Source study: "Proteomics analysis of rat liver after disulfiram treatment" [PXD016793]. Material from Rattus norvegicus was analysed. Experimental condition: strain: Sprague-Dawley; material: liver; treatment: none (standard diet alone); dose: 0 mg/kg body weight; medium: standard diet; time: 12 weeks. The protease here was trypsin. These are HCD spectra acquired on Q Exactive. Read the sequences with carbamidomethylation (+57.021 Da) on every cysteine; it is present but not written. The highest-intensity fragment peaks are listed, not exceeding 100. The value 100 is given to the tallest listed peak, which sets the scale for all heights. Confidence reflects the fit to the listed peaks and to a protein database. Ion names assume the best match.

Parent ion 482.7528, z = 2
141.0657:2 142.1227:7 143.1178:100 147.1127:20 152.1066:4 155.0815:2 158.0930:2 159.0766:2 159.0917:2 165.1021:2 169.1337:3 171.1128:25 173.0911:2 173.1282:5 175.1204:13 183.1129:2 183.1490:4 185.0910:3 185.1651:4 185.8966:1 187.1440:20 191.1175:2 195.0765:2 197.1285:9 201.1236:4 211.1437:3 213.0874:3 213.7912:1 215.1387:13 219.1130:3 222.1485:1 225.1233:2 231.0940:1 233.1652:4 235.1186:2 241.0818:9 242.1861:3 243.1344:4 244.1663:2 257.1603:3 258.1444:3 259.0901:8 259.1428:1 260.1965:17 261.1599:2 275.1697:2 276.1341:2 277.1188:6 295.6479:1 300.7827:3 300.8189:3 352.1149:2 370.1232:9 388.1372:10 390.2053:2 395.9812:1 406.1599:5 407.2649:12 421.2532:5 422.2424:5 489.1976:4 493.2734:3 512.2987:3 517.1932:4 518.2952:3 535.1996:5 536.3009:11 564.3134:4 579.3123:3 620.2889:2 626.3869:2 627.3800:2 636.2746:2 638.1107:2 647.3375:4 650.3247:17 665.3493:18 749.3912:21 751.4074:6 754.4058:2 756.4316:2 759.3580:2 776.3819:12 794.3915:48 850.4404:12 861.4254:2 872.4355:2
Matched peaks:
a2	143.1178
y1	147.1127
b2	171.1128
LE-H2O internal	225.1233
FL-CO internal	233.1652
EE-H2O internal	241.0818
y2-H2O	242.1861
LE internal	243.1344
EE internal	259.0901
y2	260.1965
FL internal	261.1599
EF internal	277.1188
EEE-H2O internal	370.1232
EEE internal	388.1372
EEF internal	406.1599
y3	407.2649
y4-H2O	518.2952
EEEF internal	535.1996
y5-H2O	647.3375
y5	665.3493
y6-H2O	776.3819
y6	794.3915
Candidates, best first:
1. GLEEEFLK [99%]
PTMs: none
Formula: C44H69N9O15
Backbone bonds with an ion: 5 of 7
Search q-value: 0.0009
Source protein: Tryptophan 2,3-dioxygenase (Tdo2, P21643)
Protein positions: 233-240
Organism: Rattus norvegicus
Order taken from the database: G1-L2
Likely also present: LTVNDFVR, charge 2, m/z 482.27; its peaks: y1 175.1204, b2 215.1387, y3 421.2532, y5 650.3247, y6 749.3912, y7 850.4404